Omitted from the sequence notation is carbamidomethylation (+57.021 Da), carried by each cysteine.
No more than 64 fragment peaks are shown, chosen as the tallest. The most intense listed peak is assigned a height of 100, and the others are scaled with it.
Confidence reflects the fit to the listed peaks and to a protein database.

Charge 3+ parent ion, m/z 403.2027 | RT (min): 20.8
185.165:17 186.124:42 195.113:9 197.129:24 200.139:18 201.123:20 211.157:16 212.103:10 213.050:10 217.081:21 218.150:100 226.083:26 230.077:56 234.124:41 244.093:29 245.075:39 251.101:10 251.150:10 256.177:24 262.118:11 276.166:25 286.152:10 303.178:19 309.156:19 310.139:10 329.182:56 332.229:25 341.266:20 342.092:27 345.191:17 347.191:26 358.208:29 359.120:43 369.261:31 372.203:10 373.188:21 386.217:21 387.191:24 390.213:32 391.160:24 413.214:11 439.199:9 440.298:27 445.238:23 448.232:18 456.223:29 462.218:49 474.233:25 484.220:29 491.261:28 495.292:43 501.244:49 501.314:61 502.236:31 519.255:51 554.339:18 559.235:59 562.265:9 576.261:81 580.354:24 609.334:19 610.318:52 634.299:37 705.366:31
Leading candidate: KFNELNDEAK
Reliability: 0.99
Modifications: none | Elemental formula: C52H82N14O19 | Precursor mass error: -1.5 ppm | Explained intensity: 36% | Cleavages seen: 6 of 9 | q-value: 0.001 | From protein: Dynein heavy chain, cytoplasmic (LMXM_25_0980, E9AXH6) | Location: 3218-3227 | Protein's organism: Leishmania mexicana | Measured neutral mass: 1206.586 Da
Peak annotations: y(2) = 218.15; y(5) = 576.26; y(5)-NH3 = 559.24; y(3)-H2O = 329.18; b(4) = 519.26; y(4) = 462.22; b(4)-H2O = 501.24; int(NDE) = 359.12; b(3) = 390.21; a(4) = 491.26; y(3) = 347.19; int(FNE) = 391.16; b(3)-NH3 = 373.19; y(2)-NH3 = 201.12; y(2)-H2O = 200.14; b(3)-H2O = 372.20

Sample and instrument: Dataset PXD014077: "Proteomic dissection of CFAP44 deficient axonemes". The biological material was derived from Leishmania mexicana MHOM/GT/2001/U1103. Experimental condition: strain: MHOM/GT/2001/U1103 Cas9 T7; material: flagellar skeletons (axonemes) of promastigotes; genotype: parental (Cas9 T7); extract: detergent- and salt-insoluble flagellar skeleton fraction. Digestion protease: trypsin. Precursors were fragmented using HCD; instrument: Q Exactive.